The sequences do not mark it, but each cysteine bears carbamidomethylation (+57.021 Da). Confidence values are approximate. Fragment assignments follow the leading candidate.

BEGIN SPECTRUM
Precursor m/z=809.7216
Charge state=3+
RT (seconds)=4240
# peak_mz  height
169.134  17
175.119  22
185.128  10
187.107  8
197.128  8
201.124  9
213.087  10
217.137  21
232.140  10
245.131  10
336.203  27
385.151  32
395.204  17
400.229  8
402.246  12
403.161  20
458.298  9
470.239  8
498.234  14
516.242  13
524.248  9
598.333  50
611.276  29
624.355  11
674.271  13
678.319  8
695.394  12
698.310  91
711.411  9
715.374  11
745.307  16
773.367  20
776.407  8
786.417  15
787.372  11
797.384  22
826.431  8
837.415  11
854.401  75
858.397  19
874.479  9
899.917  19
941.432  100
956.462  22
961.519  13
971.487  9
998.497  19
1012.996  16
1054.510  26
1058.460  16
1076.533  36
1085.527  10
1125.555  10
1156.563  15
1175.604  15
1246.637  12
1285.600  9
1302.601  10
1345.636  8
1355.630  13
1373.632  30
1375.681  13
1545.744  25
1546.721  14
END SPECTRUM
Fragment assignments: 175.119 is y1 +R | 232.140 is y2 +G | 395.204 is y3 +Y | 524.248 is y4 +E | 611.276 is y5 +S | 698.310 is y6 +S | 797.384 is y7 +V | 854.401 is y8 +G | 941.432 is y9 +S | 1054.510 is y10 +L | 1125.555 is y11 +A | 1355.630 is y13 +TE | 678.319 is y13(2+) | 899.917 is y17(2+) | 956.462 is y18(2+) +L | 1012.996 is y19(2+) +I | 403.161 is b3 +ESW | 516.242 is b4 +I | 1302.601 is b11 | 1373.632 is b12 +A | 787.372 is b14(2+) +LS | 385.151 is b3-H2O | 498.234 is b4-H2O | 470.239 is b8-H2O(2+) | 1345.636 is a12 | 185.128 is int. AL | 187.107 is int. VS | 201.124 is int. LS
Putative IDs:
1. ESWILGRN(+0.98)DTEALSGVSSEYGR 85%
2. anything else 15%
Modified residues: deamidation on N8 | Precursor mass error: +3.3 ppm | Share of listed intensity explained: 55% | Cleavages seen: 15 of 21 | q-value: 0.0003 | Protein match: Phosphomethylpyrimidine synthase (thiC, Q1D4L3) | Location: 94-115 | Taxon: Myxococcus xanthus | Precursor neutral mass: 2426.143 Da | Order taken from the database: E1-W3, G6-D9, T10-E11

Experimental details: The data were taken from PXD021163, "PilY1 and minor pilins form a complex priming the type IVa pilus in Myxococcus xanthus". Sample from Myxococcus xanthus DK 1622. The sample: strain: DK1622 derivative. Proteins were subjected to digestion with trypsin. Spectra from Q Exactive.